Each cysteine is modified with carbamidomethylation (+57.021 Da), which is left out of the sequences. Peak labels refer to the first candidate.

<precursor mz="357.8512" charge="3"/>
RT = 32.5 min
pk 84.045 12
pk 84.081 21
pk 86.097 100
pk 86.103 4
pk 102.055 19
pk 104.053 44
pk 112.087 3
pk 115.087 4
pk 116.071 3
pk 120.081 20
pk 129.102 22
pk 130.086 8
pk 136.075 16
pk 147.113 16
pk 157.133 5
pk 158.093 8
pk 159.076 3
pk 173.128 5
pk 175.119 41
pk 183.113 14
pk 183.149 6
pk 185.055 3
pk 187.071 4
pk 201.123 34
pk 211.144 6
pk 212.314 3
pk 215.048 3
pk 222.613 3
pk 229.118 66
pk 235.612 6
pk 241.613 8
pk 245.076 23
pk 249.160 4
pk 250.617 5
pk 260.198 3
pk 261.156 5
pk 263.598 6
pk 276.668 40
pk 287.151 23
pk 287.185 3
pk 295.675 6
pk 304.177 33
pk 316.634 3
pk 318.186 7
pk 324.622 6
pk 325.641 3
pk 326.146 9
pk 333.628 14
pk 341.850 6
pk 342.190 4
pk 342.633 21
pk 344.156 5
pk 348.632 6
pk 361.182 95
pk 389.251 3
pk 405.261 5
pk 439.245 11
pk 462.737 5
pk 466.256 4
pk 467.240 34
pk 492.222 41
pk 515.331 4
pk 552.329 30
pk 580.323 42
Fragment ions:
175.119  y1 +R
361.182  y3 +GE
492.222  y4 +M
462.737  y7++ +RYL
304.177  b2 +FR
467.240  b3 +Y
580.323  b4 +L
158.093  y1-NH3
344.156  y3-NH3
287.151  b2-NH3
439.245  a3
552.329  a4
159.076  GE-CO internal
187.071  GE internal
84.045  imm E-H2O
86.097  imm L/I
102.055  imm E
104.053  imm M
112.087  imm R-NH3
120.081  imm F
136.075  imm Y
Candidates:
- FRYLMGER 0.99
Chemical formula: C48H74N14O12S
Theoretical neutral mass: 1070.5331 Da
Precursor error: -1.3 ppm
Intensity explained: 58%
Protein match: L-lactate dehydrogenase A chain (Ldha, P06151)
Residues: 170-177

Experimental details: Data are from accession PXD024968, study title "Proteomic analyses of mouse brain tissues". The sample is from Mus musculus. Protease: trypsin. Tandem mass spectra were obtained on Q Exactive HF by means of HCD fragmentation.